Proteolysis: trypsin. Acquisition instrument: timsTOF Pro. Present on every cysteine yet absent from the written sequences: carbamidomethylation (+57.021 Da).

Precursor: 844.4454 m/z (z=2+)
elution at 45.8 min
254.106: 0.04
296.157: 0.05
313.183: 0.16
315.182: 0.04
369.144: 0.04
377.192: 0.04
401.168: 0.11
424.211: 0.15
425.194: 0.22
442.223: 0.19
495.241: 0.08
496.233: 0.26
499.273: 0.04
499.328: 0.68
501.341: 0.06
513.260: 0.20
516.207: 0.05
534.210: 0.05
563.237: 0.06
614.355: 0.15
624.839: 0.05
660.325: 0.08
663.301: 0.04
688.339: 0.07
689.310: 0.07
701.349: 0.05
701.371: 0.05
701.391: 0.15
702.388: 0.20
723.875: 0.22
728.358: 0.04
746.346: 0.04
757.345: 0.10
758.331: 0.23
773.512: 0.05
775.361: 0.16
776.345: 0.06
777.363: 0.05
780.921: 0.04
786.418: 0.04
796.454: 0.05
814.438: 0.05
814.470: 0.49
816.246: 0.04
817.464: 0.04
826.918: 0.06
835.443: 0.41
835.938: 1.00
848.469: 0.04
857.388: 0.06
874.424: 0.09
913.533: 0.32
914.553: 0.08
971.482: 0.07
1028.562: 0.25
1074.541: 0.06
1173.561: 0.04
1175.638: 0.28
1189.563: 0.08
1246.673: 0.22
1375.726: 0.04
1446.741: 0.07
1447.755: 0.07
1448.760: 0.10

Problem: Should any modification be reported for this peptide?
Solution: Negative.

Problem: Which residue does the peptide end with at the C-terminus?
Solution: R (arginine).

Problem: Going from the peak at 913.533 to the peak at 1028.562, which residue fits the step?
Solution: Peak-to-peak difference 115.029; matches aspartate (D), residue mass 115.027.

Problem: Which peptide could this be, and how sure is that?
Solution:
* QIAEAFDVLSDPVKR (prob. 99%)

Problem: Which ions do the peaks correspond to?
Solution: 296.157 is b3-NH3+, 313.183 is b3+, 424.211 is b4-H2O+, 425.194 is b4-NH3+, 442.223 is b4+, 495.241 is b5-H2O+, 496.233 is b5-NH3+, 499.328 is y4+, 513.260 is b5+, 614.355 is y5+, 660.325 is b6+, 701.391 is y6+, 723.875 is y13++, 757.345 is b7-H2O+, 758.331 is b7-NH3+, 775.361 is b7+, 796.454 is y7-H2O+, 814.470 is y7+, 835.443 is precursor-H2O++, 835.938 is precursor-NH3++, 857.388 is b8-NH3+, 874.424 is b8+, 913.533 is y8+, 1028.562 is y9+, 1074.541 is b10+, 1175.638 is y10+, 1189.563 is b11+, 1246.673 is y11+, 1375.726 is y12+, 1446.741 is y13+, 1447.755 is y13+ isotope, 1448.760 is y13+ 2nd isotope

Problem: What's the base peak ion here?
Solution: The ion observed at m/z 835.938 is precursor-NH3++. It represents the whole peptide after loss of ammonia.

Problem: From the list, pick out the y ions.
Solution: y4, y5, y6, y7, y8, y9, y10, y11, y12 and y13.

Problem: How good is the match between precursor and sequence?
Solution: The theoretical value, m/z 844.4543, yields a relative error of -10.6 ppm.